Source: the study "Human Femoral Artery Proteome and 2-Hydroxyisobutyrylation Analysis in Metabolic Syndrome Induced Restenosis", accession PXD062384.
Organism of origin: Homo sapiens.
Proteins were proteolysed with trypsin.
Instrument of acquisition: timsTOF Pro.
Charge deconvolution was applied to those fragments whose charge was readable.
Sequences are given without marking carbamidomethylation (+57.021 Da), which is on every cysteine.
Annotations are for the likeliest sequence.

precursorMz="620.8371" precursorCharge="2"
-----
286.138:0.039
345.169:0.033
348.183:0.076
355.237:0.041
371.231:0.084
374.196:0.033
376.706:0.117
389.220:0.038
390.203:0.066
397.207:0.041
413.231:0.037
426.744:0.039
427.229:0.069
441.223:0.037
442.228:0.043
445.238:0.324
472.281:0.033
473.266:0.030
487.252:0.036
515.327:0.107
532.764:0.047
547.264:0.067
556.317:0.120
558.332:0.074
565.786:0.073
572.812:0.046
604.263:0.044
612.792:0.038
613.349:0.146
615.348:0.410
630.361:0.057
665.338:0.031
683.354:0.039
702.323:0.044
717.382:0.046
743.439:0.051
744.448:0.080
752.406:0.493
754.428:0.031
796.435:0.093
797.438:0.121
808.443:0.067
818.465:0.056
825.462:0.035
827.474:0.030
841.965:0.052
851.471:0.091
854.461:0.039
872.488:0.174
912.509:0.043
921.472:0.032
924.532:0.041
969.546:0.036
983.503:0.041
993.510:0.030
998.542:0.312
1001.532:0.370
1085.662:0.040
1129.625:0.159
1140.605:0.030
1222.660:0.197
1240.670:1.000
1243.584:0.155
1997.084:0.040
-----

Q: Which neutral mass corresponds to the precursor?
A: By the relation M = (m/z − 1.00728) × 2, M is 1239.660 Da.

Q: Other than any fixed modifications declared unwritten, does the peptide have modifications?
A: None to report.

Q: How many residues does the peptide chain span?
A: Number of residues: 12.

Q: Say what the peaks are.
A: 348.18: y4 | 445.24: y5 | 558.33: y6 | 615.35: y7 | 752.41: y8 | 376.71: y8 2+ | 851.47: y9 | 998.54: y10 | 556.32: y11 2+ | 390.20: b3 | 683.35: b6 | 796.44: b7 | 427.23: y5-H2O | 665.34: b6-H2O | 1240.67: prec | 441.22: internal FVHG

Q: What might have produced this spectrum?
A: ELFVHGLPGSGK, 99%